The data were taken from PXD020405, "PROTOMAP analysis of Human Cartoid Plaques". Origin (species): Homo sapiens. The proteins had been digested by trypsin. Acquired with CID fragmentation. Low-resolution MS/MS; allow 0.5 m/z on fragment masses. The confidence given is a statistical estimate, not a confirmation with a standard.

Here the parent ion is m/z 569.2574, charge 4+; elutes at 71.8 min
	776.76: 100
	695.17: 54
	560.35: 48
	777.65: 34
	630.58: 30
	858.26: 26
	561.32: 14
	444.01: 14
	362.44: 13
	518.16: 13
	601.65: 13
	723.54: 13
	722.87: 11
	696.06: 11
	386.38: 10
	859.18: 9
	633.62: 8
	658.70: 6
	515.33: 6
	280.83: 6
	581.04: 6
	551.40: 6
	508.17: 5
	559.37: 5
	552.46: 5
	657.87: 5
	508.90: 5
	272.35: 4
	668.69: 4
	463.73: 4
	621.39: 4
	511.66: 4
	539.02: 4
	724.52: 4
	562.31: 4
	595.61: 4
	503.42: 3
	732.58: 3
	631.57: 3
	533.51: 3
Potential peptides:
#1 TKEEYGHSEVVEYYC[Propionamide]NPR, 40%
Neutral mass: 2273.000 Da
Peak labels:
776.76	b13++
695.17	b12++
560.35	y4
630.58	b11++ or b15+++
858.26	b14++
561.32	y4 isotope
444.01	y6++
362.44	y5++
518.16	b13+++
723.54	y5
386.38	y3
280.83	y4++
581.04	b10++
272.35	y2
724.52	y5 isotope